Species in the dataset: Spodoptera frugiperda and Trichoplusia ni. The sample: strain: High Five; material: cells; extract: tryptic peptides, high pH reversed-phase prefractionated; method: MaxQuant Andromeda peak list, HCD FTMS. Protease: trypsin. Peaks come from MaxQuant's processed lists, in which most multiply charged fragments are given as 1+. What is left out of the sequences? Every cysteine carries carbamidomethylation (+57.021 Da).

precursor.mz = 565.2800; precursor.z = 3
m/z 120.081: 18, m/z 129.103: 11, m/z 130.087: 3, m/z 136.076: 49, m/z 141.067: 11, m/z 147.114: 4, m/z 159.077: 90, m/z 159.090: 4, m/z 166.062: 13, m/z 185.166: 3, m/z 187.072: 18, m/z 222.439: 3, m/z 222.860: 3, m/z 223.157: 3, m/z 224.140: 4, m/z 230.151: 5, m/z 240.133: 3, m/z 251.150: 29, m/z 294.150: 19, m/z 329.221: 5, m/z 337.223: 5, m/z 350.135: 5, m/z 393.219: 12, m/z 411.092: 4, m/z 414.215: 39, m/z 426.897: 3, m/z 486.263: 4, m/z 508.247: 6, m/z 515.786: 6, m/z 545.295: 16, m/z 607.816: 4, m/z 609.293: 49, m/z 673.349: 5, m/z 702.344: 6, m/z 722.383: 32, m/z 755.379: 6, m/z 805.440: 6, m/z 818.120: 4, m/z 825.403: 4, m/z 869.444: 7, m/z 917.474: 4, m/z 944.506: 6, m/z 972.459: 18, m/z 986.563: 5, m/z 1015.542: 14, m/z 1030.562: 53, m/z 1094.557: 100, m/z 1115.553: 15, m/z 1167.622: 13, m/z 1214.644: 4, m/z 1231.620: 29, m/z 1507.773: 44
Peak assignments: 1094.557 y9; 159.077 a2; 1030.562 y9-CH4SO; 136.076 Y immonium; 609.293 y5; 1507.773 y12; 414.215 int YIH; 722.383 y6; 251.150 int IH; 1231.620 y10; 294.150 y2; 187.072 b2; 120.081 F immonium; 972.459 b8; 545.295 y5-CH4SO; 1167.622 y10-CH4SO; 393.219 y3; 129.103 y1-H2O; 869.444 y7; 508.247 y4; 350.135 b3; 329.221 y3-CH4SO; 230.151 y2-CH4SO; 825.403 b7; 147.114 y1; 223.157 int IH-CO; 130.087 y1-NH3
Putative peptide: DAYIHPQFITDVM(ox)K
Probability: 99%
Formula: C77H116N18O23S | Explained intensity: 83% | Bonds covered: 11 of 13 | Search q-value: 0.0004